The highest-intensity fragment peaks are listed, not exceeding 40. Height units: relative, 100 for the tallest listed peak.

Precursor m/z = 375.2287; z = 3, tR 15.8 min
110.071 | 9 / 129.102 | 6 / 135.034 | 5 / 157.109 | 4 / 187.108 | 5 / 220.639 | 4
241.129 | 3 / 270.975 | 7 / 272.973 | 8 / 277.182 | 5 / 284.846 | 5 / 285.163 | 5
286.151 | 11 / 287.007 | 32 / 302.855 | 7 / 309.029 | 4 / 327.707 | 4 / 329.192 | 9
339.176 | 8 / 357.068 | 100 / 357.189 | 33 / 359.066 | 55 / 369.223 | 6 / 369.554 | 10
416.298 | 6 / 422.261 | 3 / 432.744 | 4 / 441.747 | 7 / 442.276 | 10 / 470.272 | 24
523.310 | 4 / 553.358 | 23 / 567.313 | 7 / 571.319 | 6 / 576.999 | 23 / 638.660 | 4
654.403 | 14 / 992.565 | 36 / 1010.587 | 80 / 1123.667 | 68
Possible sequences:
- REALTHRKI	almost certain
Precursor error: +1.9 ppm; Bond coverage: 7 of 8; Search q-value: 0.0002; Protein match: Unconventional myosin-Ic (MYO1C, O00159); Residues whose order the peaks leave open: R1-E2
Peak annotations: y3 at 416.298, y4 at 553.358, y4^2+ at 277.182, y5 at 654.403, y5^2+ at 327.707, b2 at 286.151, b3 at 357.189, b4 at 470.272, b5 at 571.319, b7^2+ at 432.744, b8 at 992.565, b3-H2O at 339.176, a3 at 329.192, a4 at 442.276, prec-H2O^3+ at 369.223, prec-NH3^3+ at 369.554, prec at 1123.667, internal HRK at 422.261, internal THRK at 523.310, imm H at 110.071

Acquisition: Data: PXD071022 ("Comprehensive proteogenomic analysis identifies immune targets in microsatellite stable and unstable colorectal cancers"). Organism of origin: Homo sapiens. Sample details: material: primary tumor tissue (large intestine); clinical group: mucinous adenocarcinoma; extract: HLA class I peptides (W6/32 immunoprecipitation). The analysis was done without digesting the sample with a protease. The mass spectrometer was Orbitrap Ascend.